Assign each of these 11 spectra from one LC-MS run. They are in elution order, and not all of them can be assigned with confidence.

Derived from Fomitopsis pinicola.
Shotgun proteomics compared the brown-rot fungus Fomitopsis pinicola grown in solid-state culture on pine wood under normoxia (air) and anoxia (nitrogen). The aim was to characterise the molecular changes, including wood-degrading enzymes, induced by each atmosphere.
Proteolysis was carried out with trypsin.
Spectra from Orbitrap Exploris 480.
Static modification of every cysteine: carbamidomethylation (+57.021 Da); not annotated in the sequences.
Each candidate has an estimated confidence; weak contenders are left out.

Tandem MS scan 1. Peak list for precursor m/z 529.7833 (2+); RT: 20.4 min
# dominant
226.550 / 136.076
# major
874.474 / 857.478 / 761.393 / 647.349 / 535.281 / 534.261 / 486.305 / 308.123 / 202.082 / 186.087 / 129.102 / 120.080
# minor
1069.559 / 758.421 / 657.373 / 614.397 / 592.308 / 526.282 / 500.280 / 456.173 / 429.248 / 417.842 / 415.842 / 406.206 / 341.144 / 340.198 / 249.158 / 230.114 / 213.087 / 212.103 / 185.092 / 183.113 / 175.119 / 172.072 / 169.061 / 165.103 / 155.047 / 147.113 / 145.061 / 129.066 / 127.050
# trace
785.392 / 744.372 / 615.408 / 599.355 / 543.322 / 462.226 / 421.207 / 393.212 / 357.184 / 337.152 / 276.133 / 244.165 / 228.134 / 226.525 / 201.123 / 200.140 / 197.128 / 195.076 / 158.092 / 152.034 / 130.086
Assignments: 175.119 -> y1; 486.305 -> y4; 543.322 -> y5; 657.373 -> y6; 758.421 -> y7; 857.478 -> y8; 429.248 -> y8^2+; 202.082 -> b2; 158.092 -> y1-NH3
Match: SNVTNGITPR 90%

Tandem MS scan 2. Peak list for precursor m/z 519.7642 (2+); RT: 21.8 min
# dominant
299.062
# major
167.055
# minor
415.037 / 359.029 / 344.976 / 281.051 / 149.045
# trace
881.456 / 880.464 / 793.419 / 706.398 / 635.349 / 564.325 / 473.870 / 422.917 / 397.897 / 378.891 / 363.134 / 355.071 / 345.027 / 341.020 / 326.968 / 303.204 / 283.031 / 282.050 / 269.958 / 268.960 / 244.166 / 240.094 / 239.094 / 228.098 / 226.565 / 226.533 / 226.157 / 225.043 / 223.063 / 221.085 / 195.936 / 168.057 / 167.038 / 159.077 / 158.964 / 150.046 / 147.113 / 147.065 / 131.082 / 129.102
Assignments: 147.113 -> y1; 303.204 -> y3; 564.325 -> y5; 635.349 -> y6; 706.398 -> y7; 793.419 -> y8; 880.464 -> y9; 159.077 -> b2; 129.102 -> y1-H2O; 228.098 -> b3-H2O; 131.082 -> a2
Match: ASSSAANFGVK 90%

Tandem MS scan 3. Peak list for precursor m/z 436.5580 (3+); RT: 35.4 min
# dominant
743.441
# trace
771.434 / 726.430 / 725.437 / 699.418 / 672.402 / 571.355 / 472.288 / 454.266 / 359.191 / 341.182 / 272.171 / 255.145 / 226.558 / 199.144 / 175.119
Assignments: 175.119 -> y1; 272.171 -> y2; 472.288 -> y4; 571.355 -> y5; 672.402 -> y6; 255.145 -> y2-NH3
Match: DYLNETVSIPR with an M+1 precursor 80%; alternatively DYLN[Deamidated]ETVSIPR 5%

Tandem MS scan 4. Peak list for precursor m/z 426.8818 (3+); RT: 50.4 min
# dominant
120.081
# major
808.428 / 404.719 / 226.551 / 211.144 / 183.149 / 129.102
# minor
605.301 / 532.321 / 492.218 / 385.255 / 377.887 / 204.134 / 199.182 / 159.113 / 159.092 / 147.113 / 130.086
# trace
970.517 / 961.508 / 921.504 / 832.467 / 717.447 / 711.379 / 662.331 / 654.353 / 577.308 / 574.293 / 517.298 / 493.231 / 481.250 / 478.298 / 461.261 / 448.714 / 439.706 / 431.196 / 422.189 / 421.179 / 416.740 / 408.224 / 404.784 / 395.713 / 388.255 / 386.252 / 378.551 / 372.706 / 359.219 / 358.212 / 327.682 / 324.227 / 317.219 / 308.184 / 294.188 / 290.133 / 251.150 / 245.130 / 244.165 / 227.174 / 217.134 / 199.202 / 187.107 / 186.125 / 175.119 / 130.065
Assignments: 175.119 -> y1; 385.255 -> y3; 532.321 -> y4; 717.447 -> y6; 359.219 -> y6^2+; 832.467 -> y7; 416.740 -> y7^2+; 961.508 -> y8; 481.250 -> y8^2+; 574.293 -> y9^2+; 408.224 -> y7-NH3^2+; 290.133 -> a2; 358.212 -> FPI internal; 120.081 -> imm(F); 159.092 -> imm(W)
Match: MWEN[Deamidated]GKFPIR 85%; alternatively other 15%

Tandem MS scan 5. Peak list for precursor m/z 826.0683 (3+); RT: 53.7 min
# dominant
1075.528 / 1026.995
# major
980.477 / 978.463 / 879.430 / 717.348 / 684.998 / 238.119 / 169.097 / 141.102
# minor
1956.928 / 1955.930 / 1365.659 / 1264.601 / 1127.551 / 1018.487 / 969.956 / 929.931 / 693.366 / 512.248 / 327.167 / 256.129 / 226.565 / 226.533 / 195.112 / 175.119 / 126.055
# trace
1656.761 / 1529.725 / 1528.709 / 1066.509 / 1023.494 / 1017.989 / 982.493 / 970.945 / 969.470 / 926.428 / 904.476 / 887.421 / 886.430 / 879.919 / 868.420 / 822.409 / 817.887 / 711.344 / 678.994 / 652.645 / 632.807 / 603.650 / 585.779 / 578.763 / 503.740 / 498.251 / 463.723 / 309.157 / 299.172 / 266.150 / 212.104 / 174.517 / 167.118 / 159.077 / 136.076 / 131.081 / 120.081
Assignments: none
Match: no reliable match

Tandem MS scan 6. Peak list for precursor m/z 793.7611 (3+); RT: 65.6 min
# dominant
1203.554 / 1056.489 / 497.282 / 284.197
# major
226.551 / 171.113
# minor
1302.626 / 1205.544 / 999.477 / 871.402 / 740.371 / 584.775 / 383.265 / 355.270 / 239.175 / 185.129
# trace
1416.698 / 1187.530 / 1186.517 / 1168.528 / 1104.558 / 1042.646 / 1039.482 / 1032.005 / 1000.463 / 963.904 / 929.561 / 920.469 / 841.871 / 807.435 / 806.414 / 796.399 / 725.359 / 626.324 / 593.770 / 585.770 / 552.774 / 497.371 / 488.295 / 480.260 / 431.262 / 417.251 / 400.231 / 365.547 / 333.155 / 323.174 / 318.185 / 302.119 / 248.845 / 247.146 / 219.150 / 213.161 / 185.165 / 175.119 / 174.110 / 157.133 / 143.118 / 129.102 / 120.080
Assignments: 175.119 -> y1; 725.359 -> y6; 796.399 -> y7; 584.775 -> y11^2+; 929.561 -> b10; 1042.646 -> b11; 552.774 -> y11-CH4SO^2+; 120.080 -> imm(F)
Match: APVAVVHLAALPAPGM[Oxidation]AASSTQFR with an M+1 precursor 55%; alternatively other 45%

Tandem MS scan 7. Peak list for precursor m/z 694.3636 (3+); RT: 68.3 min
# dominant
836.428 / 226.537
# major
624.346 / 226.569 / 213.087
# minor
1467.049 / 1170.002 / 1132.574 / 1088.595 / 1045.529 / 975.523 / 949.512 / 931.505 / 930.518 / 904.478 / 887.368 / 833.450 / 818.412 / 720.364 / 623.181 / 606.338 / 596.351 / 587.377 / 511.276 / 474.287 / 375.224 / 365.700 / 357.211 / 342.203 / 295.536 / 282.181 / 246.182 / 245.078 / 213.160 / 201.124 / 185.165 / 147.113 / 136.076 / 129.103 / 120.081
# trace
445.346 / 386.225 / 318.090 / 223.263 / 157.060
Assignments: 147.113 -> y1; 246.182 -> y2; 375.224 -> y3; 474.287 -> y4; 587.377 -> y5; 930.518 -> y8; 1045.529 -> y9; 1132.574 -> y10; 624.346 -> b5; 836.428 -> b7; 949.512 -> b8; 129.103 -> y1-H2O; 357.211 -> y3-H2O; 720.364 -> y13-H2O^2+; 606.338 -> b5-H2O; 818.412 -> b7-H2O; 931.505 -> b8-H2O; 596.351 -> a5; 185.165 -> VL-CO internal; 201.124 -> IS internal; 213.087 -> PD internal; 213.160 -> VL internal; 245.078 -> DE internal; 342.203 -> EVL internal
Match: EQRPIPDISDDEVLVEVK 99%

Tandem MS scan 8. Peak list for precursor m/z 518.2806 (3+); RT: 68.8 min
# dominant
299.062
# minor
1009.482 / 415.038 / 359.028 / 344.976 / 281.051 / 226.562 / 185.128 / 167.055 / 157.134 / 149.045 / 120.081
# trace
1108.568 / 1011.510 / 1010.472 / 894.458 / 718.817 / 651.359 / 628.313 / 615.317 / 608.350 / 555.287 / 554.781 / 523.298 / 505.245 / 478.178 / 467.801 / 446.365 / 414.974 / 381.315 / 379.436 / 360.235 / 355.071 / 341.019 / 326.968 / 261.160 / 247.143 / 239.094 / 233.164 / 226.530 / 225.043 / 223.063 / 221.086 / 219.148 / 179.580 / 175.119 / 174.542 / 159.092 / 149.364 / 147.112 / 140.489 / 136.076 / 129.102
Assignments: 175.119 -> y1; 360.235 -> y3; 523.298 -> y4; 651.359 -> y5; 894.458 -> y7; 1009.482 -> y8; 505.245 -> y8^2+; 1108.568 -> y9; 554.781 -> y9^2+; 628.313 -> y10^2+; 185.128 -> b2; 157.134 -> a2; 120.081 -> imm(F); 136.076 -> imm(Y); 159.092 -> imm(W); 555.287 -> y9^2+ iso1
Match: ALLFVN[Deamidated]GWQYGKR 99%

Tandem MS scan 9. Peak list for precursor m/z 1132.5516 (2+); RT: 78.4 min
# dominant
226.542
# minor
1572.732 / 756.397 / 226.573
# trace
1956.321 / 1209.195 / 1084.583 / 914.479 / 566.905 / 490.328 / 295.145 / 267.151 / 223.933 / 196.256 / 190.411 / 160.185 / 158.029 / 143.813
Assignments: 756.397 -> y7; 914.479 -> y9; 1084.583 -> y11; 1572.732 -> y16; 295.145 -> b2; 267.151 -> a2
Match: FFVNAINGSDDGLGTPQGALRD 60%; alternatively other 40%

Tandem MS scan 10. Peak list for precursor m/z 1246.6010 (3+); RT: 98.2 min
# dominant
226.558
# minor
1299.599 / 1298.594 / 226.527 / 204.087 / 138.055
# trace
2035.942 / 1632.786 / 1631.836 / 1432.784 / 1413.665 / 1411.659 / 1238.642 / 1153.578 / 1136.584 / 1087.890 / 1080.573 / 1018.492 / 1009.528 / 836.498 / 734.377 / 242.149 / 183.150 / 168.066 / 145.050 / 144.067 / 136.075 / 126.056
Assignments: 1298.594 -> y11; 1411.659 -> y12; 1009.528 -> b10; 1080.573 -> b11; 1432.784 -> b15; 136.075 -> imm(Y); 1299.599 -> y11 iso1
Match: SVFAVSAHPIAPIAASGGEDDLGYIWDYTTGDEIAK with an M+1 precursor 60%; alternatively other 40%

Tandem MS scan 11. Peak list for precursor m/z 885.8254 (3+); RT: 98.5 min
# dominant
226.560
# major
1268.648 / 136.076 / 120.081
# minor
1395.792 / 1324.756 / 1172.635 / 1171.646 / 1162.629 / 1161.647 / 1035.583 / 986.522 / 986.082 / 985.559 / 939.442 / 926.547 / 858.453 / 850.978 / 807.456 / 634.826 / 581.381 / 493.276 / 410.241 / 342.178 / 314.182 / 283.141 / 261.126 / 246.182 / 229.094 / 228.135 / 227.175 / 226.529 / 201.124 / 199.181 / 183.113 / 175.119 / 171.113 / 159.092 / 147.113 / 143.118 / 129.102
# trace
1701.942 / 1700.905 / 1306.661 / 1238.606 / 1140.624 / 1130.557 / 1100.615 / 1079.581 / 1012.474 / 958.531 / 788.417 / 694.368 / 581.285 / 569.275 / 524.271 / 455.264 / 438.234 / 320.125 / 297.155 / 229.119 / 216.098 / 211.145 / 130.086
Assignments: 147.113 -> y1; 246.182 -> y2; 1140.624 -> y10; 1324.756 -> y12; 1395.792 -> y13; 850.978 -> y16^2+; 985.559 -> y19^2+; 1100.615 -> y21^2+; 171.113 -> b2; 228.135 -> b3; 342.178 -> b4; 455.264 -> b5; 129.102 -> y1-H2O; 130.086 -> y1-NH3; 438.234 -> b5-NH3; 569.275 -> b6-NH3; 143.118 -> a2; 314.182 -> a4; 229.094 -> GGN internal; 120.081 -> imm(F)
Match: LGGNLMVVGLPAHAALTADIFFTVVK with an M+1 precursor 80%; alternatively LGGN[Deamidated]LMVVGLPAHAALTADIFFTVVK 10%